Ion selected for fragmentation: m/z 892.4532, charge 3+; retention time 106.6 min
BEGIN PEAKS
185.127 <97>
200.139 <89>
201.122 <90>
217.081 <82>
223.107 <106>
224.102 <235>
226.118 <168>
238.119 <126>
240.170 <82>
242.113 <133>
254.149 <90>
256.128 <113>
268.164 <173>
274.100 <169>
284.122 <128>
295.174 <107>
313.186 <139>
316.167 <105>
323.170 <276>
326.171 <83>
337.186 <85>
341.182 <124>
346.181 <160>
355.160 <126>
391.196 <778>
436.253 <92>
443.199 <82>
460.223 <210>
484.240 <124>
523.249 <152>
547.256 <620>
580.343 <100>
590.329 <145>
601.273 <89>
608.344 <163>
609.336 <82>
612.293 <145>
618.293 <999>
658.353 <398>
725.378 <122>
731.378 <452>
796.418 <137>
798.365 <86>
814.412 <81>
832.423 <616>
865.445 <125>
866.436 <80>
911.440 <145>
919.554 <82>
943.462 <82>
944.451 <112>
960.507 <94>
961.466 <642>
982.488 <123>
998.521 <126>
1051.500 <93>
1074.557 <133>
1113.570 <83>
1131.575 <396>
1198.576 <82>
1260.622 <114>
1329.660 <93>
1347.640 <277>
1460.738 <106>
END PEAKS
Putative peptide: LAMLGFASYVANYYIPGSVPGLPAGF (prob. 60%)
Peaks accounted for: 185.127 (b2), 223.107 (y2), 316.167 (b3), 391.196 (y4), 658.353 (y7), 998.521 (y11)

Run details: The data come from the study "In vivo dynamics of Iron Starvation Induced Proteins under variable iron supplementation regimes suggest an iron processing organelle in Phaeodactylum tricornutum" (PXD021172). The analysed material came from Phaeodactylum tricornutum. Sample details: material: cells. Enzyme: trypsin. Spectra were acquired on Q Exactive Plus.